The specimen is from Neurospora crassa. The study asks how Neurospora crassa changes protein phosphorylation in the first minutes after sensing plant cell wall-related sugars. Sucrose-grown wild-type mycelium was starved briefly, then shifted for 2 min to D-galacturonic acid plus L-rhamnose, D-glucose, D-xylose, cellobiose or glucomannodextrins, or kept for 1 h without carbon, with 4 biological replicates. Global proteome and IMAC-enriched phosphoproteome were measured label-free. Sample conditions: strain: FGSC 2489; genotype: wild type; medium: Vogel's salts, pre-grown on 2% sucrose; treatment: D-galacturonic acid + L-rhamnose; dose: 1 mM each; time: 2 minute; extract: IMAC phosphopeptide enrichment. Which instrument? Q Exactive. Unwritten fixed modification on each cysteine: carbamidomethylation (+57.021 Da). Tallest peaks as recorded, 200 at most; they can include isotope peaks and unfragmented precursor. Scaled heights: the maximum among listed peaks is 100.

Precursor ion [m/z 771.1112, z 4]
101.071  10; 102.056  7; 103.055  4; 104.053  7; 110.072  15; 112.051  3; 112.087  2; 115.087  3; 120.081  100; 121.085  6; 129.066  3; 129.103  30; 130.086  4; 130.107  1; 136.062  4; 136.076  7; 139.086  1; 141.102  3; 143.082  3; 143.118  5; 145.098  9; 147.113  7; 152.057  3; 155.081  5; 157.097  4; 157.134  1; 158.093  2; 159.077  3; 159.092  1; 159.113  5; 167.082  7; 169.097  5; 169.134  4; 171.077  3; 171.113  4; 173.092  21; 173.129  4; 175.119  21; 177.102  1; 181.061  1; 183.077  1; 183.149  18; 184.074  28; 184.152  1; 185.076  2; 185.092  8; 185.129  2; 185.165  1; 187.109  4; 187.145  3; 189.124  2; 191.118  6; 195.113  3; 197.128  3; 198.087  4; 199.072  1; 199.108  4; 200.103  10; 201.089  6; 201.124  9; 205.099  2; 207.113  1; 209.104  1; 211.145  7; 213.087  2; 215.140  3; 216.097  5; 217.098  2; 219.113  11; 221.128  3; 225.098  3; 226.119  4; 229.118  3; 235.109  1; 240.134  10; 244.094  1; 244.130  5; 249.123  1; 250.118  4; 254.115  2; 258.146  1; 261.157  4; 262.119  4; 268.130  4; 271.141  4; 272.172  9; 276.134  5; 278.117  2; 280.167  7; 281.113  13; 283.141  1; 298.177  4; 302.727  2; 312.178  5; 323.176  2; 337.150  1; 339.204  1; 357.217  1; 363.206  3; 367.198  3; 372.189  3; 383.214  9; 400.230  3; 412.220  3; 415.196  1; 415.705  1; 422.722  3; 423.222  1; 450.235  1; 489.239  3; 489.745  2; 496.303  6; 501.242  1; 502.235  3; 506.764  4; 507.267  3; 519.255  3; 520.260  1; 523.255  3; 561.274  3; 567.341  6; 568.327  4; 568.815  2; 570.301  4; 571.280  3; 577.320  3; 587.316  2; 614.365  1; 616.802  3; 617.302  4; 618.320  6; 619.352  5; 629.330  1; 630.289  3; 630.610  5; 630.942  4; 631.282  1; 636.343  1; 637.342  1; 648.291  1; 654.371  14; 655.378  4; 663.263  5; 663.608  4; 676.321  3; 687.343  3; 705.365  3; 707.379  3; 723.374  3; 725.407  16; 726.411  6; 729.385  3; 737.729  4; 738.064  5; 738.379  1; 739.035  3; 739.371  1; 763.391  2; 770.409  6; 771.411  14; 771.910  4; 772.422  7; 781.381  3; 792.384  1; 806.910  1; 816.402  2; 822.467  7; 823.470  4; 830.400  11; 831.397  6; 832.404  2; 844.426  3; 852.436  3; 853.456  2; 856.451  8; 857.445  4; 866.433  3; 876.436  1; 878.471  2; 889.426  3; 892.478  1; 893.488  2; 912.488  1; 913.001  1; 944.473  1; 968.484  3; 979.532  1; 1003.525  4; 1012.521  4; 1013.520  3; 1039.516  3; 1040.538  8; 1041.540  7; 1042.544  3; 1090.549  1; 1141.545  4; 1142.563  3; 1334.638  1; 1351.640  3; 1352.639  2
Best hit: no peptide assigned